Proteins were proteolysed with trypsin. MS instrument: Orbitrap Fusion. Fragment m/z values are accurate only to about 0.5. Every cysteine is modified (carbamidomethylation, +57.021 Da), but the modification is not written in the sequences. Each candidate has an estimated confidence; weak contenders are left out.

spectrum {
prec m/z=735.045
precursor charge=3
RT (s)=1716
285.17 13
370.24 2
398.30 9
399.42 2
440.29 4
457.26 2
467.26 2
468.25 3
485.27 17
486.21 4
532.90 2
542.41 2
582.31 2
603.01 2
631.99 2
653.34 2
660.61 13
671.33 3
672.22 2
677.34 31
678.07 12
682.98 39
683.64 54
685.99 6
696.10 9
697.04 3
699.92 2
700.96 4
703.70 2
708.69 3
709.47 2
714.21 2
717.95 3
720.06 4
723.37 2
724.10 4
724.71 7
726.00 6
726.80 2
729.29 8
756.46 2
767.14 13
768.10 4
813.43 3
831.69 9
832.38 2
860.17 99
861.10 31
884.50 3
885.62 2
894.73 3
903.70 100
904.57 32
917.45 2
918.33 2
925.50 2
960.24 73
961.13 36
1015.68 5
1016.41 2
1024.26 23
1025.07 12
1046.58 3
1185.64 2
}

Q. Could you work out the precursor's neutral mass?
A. From (m/z − 1.00728) × 3 we get 2202.113 Da.

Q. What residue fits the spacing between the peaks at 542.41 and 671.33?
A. Difference 128.92, in line with glutamate (E) (residue mass 129.04).

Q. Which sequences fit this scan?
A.
- GVQISGEAAAGVVAERPEMFGK 0.99

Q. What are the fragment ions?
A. {"660.61": "y(12)^2", "696.10": "y(13)^2", "767.14": "y(15)^2", "831.69": "y(16)^2", "860.17": "y(17)^2", "903.70": "y(18)^2", "960.24": "y(19)^2", "1024.26": "y(20)^2", "682.98": "y(20)^3", "285.17": "b(3)", "398.30": "b(4)", "485.27": "b(5)", "542.41": "b(6)", "671.33": "b(7)", "813.43": "b(9)", "884.50": "b(10)", "1046.58": "y(9)-H2O", "468.25": "b(5)-NH3", "653.34": "b(7)-H2O", "399.42": "b(4) isotope", "486.21": "b(5) isotope", "885.62": "b(10) isotope"}

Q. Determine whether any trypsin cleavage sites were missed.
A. The peptide contains none.